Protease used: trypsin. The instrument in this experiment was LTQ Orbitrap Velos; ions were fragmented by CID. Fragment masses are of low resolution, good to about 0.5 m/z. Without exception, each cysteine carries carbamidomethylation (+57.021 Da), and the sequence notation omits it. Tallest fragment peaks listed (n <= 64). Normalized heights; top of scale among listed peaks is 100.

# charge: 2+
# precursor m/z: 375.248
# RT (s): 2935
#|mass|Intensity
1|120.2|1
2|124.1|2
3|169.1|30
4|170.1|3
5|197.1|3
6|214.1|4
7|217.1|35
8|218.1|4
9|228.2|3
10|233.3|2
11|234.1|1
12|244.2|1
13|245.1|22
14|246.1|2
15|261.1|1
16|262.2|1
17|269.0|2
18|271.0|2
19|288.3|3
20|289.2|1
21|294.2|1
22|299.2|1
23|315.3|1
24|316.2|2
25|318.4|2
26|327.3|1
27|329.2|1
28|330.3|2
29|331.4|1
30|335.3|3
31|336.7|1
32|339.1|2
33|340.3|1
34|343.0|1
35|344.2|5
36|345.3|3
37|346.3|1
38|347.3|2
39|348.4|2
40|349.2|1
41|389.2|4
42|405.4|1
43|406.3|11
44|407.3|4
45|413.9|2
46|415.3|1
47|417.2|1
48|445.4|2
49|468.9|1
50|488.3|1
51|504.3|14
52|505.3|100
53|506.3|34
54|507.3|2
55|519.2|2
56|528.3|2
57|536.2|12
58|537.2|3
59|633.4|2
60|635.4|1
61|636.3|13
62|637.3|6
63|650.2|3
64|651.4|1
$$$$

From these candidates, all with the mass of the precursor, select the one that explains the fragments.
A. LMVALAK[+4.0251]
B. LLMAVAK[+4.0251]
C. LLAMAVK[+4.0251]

A, namely LMVALAK[+4.0251]. How many b and y ions does each candidate match? 9 for A, 5 for B and 3 for C.

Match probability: 98%
Ions assigned: y(5) at 505.3, a(2) at 217.1, y(5) 13C at 506.3, b(2) at 245.1, y(6) at 636.3, y(4) at 406.3, y(6) 13C at 637.3, b(3) at 344.2, y(4)-NH3 at 389.2, y(4) 13C at 407.3, y(3) at 335.3